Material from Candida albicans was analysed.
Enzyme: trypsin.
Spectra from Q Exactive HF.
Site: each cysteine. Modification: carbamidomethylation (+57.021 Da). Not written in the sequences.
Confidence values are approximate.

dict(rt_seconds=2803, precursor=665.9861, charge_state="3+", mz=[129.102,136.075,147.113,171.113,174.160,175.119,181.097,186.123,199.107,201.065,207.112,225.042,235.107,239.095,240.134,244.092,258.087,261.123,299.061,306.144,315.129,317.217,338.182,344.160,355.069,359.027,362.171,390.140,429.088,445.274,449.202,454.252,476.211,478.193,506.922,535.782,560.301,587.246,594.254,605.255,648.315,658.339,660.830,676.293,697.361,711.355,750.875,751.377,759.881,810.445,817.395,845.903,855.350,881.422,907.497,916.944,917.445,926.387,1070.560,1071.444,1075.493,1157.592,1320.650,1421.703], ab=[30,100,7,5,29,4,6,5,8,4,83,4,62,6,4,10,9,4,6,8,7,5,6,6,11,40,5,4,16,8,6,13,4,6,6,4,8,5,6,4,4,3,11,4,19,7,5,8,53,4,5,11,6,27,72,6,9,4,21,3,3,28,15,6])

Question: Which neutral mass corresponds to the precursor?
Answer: M = (m/z − 1.00728) × 3 = 1994.936 Da.

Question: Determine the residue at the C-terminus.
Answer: K = lysine.

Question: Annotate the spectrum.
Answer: y1 +K (147.113), y3 +GL (317.217), y4 +Q (445.274), y5 +D (560.301), y6 +H (697.361), y7 +I (810.445), y8 +P (907.497), y8++ (454.252), y9 +Y (1070.560), y9++ (535.782), y10 +S (1157.592), y11 +Y (1320.650), y11++ (660.830), y12 +T (1421.703), y12++ (711.355), y13++ +P (759.881), y14++ +D (817.395), y15++ +G (845.903), y16++ +A (881.422), y17++ +A (916.944), b2 +YA (235.107), b3 +A (306.144), b5 +GD (478.193), b7 +PT (676.293), b9 +YS (926.387), y1-H2O (129.102), y13-H2O++ (750.875), b10-H2O (1071.444), a2 (207.112), internal GL (171.113), internal PT-H2O (181.097), internal PT (199.107), internal DQ (244.092), internal YP (261.123), internal AAGD (315.129), internal PTY-H2O (344.160), internal PTY (362.171), internal PTYS (449.202), immonium Y (136.075), y13-H2O++ isotope (751.377), y17++ isotope (917.445)

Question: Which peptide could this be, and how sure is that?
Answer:
1. YAAGDPTYSYPIHDQGLK	very high, 99%

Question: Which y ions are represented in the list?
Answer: y1, y3, y4, y5, y6, y7, y8, y9, y10, y11, y12, y13, y14, y15, y16 and y17.

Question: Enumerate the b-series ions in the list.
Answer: b2, b3, b5, b7 and b9.

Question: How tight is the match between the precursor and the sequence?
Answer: m/z (calc) = 665.9864; error = -0.5 ppm.

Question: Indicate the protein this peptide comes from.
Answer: Phm7p (PHM7, A0A1D8PI19), residues 703 to 720.